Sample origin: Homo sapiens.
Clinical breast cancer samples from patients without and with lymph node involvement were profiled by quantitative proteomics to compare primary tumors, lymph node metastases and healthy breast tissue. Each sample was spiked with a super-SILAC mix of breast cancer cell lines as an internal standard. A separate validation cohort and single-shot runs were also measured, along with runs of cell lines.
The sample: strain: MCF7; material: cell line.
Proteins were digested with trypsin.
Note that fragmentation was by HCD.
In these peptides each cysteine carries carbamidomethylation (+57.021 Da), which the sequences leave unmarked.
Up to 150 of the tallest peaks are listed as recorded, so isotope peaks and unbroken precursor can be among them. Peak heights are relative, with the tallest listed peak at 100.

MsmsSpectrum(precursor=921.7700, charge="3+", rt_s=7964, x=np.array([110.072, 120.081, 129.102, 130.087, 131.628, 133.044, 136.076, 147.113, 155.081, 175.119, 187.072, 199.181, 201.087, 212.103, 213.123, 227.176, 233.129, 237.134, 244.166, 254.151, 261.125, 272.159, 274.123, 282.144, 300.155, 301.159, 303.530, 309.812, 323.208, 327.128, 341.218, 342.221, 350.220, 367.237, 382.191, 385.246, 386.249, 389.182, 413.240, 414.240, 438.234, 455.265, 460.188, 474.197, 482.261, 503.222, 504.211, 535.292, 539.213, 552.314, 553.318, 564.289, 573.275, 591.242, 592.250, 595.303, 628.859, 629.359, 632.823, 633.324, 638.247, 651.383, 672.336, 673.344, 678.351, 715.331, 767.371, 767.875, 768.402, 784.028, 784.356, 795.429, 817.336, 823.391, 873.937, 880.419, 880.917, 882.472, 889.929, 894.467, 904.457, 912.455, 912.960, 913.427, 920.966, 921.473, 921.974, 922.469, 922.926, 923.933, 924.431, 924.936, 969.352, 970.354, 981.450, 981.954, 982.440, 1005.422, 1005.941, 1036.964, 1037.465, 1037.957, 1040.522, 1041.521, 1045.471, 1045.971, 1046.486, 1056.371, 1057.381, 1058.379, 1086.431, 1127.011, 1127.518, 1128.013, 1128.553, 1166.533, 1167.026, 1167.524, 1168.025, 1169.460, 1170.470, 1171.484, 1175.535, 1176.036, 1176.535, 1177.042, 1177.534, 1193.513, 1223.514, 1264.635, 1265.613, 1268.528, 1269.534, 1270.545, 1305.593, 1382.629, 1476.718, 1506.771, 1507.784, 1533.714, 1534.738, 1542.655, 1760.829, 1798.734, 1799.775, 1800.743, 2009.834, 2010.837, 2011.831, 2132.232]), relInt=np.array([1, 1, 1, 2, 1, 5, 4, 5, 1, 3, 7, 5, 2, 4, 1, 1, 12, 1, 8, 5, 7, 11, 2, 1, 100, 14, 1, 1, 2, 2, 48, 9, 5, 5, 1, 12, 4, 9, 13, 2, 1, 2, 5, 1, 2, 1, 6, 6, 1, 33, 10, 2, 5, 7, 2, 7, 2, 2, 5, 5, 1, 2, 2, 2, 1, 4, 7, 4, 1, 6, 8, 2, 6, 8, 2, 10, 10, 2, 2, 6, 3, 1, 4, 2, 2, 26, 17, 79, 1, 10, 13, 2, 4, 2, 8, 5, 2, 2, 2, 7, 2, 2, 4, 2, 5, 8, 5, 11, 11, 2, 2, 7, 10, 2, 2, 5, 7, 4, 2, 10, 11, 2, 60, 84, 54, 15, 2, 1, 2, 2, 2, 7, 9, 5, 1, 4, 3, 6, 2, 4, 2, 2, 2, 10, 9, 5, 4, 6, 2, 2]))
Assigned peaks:
y1 +K: 147.113
y2 +P: 244.166
y3 +P: 341.218
y4 +N: 455.265
y5 +P: 552.314
y6 +V: 651.383
y8 +SG: 795.429
y9 +S: 882.472
y11 +SA: 1040.522
y12²⁺ +S: 564.289
y13 +H: 1264.635
y13²⁺: 632.823
y15 +PD: 1476.718
y16 +G: 1533.714
y16²⁺: 767.371
y18²⁺ +PE: 880.419
y19²⁺ +S: 923.933
y20²⁺ +D: 981.450
y21²⁺ +Q: 1045.471
y22²⁺ +Y: 1127.011
y23²⁺ +P: 1175.535
b2 +AD: 187.072
b3 +L: 300.155
b4 +I: 413.240
y1-H2O: 129.102
y1-NH3: 130.087
y3-H2O: 323.208
y4-NH3: 438.234
y5-NH3: 535.292
y17-NH3²⁺: 823.391
y21-NH3²⁺: 1036.964
y23-H2O²⁺: 1166.533
b3-H2O: 282.144
a3: 272.159
a4: 385.246
internal-GP: 155.081
internal-LI-CO: 199.181
internal-PN: 212.103
internal-LI: 227.176
internal-PY-CO: 233.129
internal-GVP: 254.151
internal-PY: 261.125
internal-PYQ: 389.182
internal-PYQD: 504.211
internal-PYQDS: 591.242
H immonium: 110.072
Y immonium: 136.076
b3 iso1: 301.159
y3 iso1: 342.221
a4 iso1: 386.249
b4 iso1: 414.240
y5 iso1: 553.318
internal-PYQDS iso1: 592.250
y13²⁺ iso1: 633.324
y16²⁺ iso1: 767.875
y18²⁺ iso1: 880.917
y19²⁺ iso1: 924.431
y19²⁺ iso2: 924.936
y20²⁺ iso1: 981.954
y21-NH3²⁺ iso1: 1037.465
y11 iso1: 1041.521
y21²⁺ iso1: 1045.971
y22²⁺ iso1: 1127.518
y22²⁺ iso2: 1128.013
y23-H2O²⁺ iso1: 1167.026
y23-H2O²⁺ iso2: 1167.524
y23-H2O²⁺ iso3: 1168.025
y23²⁺ iso1: 1176.036
y23²⁺ iso2: 1176.535
y23²⁺ iso3: 1177.042
Leading candidate: ADLIPYQDSPEGPDHSSASSGVPNPPK isolated at M+1
Reliability: 90%
Other candidates: none
Mods: none
Chemical formula: C119H180N32O44
Monoisotopic mass: 2761.2831 Da
Intensity explained: 65%
Bonds covered: 21 of 26
Source protein: General transcription factor 3C polypeptide 2 (GTF3C2, Q8WUA4)
Protein positions: 757-783
Taxon: Homo sapiens
Neutral mass: 2762.288 Da (M+1 peak)
Residues the ladder does not order: A1-D2, P10-E11, P13-D14, S17-A18, S20-G21